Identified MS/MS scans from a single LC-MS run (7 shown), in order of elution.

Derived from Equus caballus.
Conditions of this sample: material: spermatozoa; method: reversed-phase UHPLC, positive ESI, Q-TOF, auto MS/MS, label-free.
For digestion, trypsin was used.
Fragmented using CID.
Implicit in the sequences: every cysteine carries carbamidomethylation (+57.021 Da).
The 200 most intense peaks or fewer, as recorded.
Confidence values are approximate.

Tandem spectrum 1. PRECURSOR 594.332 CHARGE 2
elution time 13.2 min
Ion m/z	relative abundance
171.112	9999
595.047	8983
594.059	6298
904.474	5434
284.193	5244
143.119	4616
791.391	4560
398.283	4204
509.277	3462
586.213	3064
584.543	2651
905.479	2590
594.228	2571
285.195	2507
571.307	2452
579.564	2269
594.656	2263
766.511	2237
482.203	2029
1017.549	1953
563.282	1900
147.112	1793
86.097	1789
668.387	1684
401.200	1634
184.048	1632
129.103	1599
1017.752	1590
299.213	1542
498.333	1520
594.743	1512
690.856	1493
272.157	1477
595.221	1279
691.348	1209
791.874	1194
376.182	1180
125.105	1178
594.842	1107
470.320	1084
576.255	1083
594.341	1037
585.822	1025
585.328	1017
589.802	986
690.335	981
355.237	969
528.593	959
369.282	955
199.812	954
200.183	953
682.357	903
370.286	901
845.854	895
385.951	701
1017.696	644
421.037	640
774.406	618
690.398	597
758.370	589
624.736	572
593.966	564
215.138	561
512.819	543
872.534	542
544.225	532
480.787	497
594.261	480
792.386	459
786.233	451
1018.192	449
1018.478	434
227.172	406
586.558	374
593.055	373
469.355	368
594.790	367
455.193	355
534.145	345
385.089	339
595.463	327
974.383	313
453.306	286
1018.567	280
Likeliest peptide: AVLLTGEQGTAK (prob. 0.90)
Modified residues: none
Calculated monoisotopic mass: 1186.6558 Da
Neutral mass: 1186.649 Da
Annotated peaks:
  147.112 y1
  690.335 y7
  791.391 y8
  904.474 y9
  1017.549 y10
  509.277 y10++
  171.112 b2
  284.193 b3
  498.333 b5
  129.103 y1-H2O
  143.119 a2
  585.328 precursor-H2O++
  585.822 precursor-NH3++
  215.138 internal LT
  401.200 internal LTGE
  86.097 imm. L/I
  905.479 y9 13C

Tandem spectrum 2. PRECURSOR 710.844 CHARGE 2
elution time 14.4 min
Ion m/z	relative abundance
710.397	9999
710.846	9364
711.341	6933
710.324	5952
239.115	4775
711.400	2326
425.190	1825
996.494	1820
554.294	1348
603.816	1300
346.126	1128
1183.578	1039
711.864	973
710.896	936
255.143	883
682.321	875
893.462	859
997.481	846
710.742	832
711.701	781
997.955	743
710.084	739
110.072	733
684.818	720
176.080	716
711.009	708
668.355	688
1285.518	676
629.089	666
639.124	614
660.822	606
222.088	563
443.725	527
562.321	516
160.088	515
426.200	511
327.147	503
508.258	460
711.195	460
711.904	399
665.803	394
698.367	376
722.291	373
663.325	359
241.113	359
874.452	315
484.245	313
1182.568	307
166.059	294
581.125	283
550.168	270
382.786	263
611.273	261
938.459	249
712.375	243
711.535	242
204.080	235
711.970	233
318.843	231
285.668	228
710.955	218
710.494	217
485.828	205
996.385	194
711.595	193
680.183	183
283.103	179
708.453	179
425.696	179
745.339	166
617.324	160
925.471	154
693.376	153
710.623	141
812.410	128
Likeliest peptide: THWPSNTIYSSK (prob. 0.90)
Modified residues: none
Calculated monoisotopic mass: 1419.6783 Da
Neutral mass: 1419.673 Da
Annotated peaks:
  698.367 y6
  812.410 y7
  996.494 y9
  1182.568 y10
  239.115 b2
  425.190 b3
  710.846 precursor++
  110.072 imm. H

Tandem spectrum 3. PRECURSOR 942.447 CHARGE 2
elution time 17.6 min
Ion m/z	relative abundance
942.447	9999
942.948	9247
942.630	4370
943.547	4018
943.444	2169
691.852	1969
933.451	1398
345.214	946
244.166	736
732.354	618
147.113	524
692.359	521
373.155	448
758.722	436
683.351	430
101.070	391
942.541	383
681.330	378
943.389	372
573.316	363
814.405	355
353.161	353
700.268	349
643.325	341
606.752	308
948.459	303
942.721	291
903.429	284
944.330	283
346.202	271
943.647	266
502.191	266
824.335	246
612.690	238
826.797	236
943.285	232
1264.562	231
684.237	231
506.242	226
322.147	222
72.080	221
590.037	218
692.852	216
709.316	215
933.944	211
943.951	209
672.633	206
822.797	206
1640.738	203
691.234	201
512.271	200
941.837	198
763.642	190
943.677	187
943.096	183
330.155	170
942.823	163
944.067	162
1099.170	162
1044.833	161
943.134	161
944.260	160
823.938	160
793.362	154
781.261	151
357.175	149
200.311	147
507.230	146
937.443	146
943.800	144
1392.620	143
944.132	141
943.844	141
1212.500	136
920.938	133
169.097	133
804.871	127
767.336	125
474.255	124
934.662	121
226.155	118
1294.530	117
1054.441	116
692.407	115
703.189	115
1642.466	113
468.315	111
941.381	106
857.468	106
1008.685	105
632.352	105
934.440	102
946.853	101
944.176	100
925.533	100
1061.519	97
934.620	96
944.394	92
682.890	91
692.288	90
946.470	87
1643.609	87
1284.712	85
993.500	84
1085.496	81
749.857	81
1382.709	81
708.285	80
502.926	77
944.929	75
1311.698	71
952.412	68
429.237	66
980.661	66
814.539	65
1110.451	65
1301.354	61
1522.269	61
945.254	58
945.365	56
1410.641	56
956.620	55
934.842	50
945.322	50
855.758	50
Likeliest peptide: WAEDPHSQGGFVVETPK (prob. 0.99)
Modified residues: none
Calculated monoisotopic mass: 1882.8850 Da
Neutral mass: 1882.879 Da
Annotated peaks:
  147.113 y1
  244.166 y2
  345.214 y3
  474.255 y4
  573.316 y5
  643.325 y12++
  1382.709 y13
  691.852 y13++
  502.191 b4
  1212.500 b11
  606.752 b11++
  1410.641 b13
  1640.738 b15
  226.155 y2-H2O
  683.351 y13-NH3++
  804.871 y15-H2O++
  1294.530 b12-NH3
  1392.620 b13-H2O
  933.451 precursor-H2O++
  942.447 precursor++
  429.237 internal VVET
  507.230 internal PHSQG
  72.080 imm. V
  101.070 imm. Q
  692.359 y13++ 13C

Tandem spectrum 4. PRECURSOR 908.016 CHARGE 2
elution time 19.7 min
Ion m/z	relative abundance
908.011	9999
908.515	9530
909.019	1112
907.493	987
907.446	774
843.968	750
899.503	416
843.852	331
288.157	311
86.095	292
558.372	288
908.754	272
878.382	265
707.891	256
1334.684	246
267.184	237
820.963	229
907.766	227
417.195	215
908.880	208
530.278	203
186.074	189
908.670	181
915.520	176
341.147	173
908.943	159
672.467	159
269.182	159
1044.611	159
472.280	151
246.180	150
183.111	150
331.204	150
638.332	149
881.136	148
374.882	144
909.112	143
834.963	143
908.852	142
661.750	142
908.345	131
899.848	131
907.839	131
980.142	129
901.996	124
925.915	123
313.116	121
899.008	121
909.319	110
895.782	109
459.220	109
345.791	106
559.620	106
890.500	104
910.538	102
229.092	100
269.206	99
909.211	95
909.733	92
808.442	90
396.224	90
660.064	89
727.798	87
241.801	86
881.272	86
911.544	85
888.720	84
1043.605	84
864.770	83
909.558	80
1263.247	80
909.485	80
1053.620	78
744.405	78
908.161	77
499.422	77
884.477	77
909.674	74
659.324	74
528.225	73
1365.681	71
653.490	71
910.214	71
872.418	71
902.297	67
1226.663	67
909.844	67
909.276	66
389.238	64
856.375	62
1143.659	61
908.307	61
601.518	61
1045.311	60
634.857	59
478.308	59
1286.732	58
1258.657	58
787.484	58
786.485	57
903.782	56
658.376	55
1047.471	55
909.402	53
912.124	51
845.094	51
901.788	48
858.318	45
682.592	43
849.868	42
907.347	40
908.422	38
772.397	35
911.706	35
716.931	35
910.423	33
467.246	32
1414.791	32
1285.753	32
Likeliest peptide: LSSIEELKEIDVGVRK (prob. 0.99)
Modified residues: none
Calculated monoisotopic mass: 1814.0149 Da
Neutral mass: 1814.017 Da
Annotated peaks:
  558.372 y5
  786.485 y7
  915.520 y8
  1043.605 y9
  1285.753 y11
  1414.791 y12
  707.891 y12++
  288.157 b3
  530.278 b5
  659.324 b6
  772.397 b7
  834.963 b15++
  634.857 y11-NH3++
  183.111 b2-H2O
  899.008 precursor-H2O++
  899.503 precursor-NH3++
  908.011 precursor++
  417.195 internal SSIE
  86.095 imm. L/I
  787.484 y7 13C

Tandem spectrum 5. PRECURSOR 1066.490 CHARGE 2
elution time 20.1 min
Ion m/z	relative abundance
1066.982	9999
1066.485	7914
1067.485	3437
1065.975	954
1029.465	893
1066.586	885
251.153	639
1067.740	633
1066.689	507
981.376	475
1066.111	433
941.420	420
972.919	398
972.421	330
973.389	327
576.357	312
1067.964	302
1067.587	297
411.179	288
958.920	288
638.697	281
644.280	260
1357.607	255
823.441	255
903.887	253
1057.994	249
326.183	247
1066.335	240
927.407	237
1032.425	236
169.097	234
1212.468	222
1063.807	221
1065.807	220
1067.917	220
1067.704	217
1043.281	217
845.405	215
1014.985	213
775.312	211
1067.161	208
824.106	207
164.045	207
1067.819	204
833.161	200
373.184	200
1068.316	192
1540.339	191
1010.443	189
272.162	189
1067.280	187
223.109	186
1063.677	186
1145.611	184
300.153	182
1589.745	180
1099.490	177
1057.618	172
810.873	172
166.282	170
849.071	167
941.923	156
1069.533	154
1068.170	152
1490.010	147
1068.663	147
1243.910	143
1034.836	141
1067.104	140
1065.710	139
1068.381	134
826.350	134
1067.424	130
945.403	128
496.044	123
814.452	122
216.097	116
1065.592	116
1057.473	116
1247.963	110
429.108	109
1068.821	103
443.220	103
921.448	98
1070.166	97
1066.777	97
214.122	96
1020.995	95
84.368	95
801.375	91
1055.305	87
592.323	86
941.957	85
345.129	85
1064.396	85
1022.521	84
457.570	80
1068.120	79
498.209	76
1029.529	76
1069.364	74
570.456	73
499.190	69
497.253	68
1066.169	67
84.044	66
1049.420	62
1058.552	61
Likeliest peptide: LHCSGRPLSYWMTGCHLG (prob. 0.90)
Modified residues: only the fixed ones
Calculated monoisotopic mass: 2130.9550 Da
Neutral mass: 2130.965 Da
Annotated peaks:
  326.183 y3
  644.280 y6
  775.312 y7
  941.420 y16++
  251.153 b2
  411.179 b3
  498.209 b4
  1589.745 b13
  903.887 b15++
  972.421 b16++
  1057.473 precursor-H2O++
  1066.485 precursor++
  941.923 y16++ 13C
  972.919 b16++ 13C

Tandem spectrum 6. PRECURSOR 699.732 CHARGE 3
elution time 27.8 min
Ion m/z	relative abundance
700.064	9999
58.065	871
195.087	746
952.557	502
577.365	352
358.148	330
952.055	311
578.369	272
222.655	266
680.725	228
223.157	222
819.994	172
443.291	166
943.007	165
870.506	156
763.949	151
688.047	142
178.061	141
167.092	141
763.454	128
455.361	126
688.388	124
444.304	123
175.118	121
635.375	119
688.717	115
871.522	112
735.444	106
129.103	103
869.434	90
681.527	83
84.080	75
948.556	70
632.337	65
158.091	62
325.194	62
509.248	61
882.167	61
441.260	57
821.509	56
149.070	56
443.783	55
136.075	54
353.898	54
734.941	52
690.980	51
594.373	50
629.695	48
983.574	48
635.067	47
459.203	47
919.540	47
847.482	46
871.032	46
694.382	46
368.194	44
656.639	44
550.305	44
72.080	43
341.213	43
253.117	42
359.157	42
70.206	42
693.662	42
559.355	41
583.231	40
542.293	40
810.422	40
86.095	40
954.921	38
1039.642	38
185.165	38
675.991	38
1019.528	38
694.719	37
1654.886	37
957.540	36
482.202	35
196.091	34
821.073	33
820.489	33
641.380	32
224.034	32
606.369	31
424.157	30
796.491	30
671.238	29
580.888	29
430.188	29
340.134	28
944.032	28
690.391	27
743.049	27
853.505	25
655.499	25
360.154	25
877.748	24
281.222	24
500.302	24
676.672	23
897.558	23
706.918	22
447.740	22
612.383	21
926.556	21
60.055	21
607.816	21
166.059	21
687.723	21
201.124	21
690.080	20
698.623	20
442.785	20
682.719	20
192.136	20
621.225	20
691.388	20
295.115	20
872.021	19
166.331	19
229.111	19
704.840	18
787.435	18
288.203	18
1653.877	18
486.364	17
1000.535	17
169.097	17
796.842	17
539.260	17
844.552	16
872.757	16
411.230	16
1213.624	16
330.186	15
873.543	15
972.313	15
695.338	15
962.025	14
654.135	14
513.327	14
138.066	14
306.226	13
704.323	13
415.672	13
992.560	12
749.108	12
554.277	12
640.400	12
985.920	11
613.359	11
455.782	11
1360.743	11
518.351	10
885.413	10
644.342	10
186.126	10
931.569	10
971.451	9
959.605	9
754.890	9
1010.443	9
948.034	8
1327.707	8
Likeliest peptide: GHYTIGKEIVDLVLDRIR (prob. 0.99)
Modified residues: none
Calculated monoisotopic mass: 2096.1742 Da
Neutral mass: 2096.174 Da
Annotated peaks:
  175.118 y1
  288.203 y2
  444.304 y3
  222.655 y3++
  442.785 y7++
  500.302 y8++
  606.369 y10++
  734.941 y12++
  763.454 y13++
  819.994 y14++
  870.506 y15++
  952.055 y16++
  680.725 y17+++
  195.087 b2
  358.148 b3
  459.203 b4
  1213.624 b11
  1653.877 b15
  962.025 b17++
  158.091 y1-NH3
  542.293 y4-NH3
  340.134 b3-H2O
  554.277 b5-H2O
  167.092 a2
  72.080 imm. V
  84.080 imm. K-NH3
  86.095 imm. L/I
  136.075 imm. Y
  196.091 b2 13C
  763.949 y13++ 13C
  820.489 y14++ 13C
  952.557 y16++ 13C

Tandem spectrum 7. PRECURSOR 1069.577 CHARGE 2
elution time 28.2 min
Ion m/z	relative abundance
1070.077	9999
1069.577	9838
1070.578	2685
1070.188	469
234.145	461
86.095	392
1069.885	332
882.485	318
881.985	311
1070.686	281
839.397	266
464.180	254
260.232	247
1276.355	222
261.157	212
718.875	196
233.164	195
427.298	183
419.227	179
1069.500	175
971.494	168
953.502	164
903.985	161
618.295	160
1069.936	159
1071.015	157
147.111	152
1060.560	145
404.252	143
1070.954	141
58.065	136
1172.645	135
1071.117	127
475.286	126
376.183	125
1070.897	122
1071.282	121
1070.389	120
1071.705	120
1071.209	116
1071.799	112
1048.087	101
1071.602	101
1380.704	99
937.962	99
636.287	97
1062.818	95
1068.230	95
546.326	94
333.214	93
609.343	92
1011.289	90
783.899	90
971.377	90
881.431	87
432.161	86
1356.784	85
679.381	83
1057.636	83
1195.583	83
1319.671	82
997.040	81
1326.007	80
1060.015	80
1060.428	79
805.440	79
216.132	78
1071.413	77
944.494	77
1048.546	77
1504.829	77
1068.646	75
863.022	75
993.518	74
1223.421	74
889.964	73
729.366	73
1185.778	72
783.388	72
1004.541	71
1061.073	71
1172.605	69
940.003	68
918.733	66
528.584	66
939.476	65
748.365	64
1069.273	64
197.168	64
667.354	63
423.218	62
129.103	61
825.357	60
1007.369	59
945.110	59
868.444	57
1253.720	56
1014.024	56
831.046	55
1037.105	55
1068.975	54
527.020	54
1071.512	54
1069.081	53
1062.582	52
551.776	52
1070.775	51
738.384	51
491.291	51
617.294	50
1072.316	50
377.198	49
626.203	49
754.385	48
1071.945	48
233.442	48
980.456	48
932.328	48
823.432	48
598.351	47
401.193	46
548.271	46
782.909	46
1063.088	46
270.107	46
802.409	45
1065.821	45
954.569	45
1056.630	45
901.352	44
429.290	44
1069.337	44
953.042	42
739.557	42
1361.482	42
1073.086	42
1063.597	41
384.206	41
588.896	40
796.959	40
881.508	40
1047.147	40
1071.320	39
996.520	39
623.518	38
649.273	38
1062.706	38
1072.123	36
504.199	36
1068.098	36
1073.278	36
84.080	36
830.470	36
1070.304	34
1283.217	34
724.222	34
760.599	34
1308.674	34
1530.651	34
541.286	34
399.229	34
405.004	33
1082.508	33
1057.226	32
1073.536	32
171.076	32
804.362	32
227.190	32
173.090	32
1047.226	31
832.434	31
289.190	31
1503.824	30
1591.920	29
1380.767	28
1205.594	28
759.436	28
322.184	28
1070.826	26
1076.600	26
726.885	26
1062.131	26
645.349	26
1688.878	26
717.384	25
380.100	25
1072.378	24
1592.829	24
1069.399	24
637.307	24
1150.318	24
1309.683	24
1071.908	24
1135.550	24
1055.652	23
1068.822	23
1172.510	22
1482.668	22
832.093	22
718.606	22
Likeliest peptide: LFDATSFGKDLLAGGVAAAVSK (prob. 0.99)
Modified residues: none
Calculated monoisotopic mass: 2137.1419 Da
Neutral mass: 2137.139 Da
Annotated peaks:
  147.111 y1
  234.145 y2
  333.214 y3
  404.252 y4
  475.286 y5
  546.326 y6
  759.436 y9
  830.470 y10
  1056.630 y12
  1356.784 y15
  881.985 y19++
  261.157 b2
  376.183 b3
  548.271 b5
  839.397 b8
  1082.508 b10
  1195.583 b11
  1308.674 b12
  718.875 b14++
  1592.829 b16
  832.434 b17++
  996.520 b21++
  129.103 y1-H2O
  216.132 y2-H2O
  1004.541 y21-NH3++
  617.294 b6-H2O
  738.384 b15-H2O++
  823.432 b17-H2O++
  944.494 b20-NH3++
  233.164 a2
  1060.560 precursor-H2O++
  1069.577 precursor++
  84.080 imm. K-NH3
  86.095 imm. L/I
  882.485 y19++ 13C
  1070.077 precursor++ 13C
  1309.683 b12 13C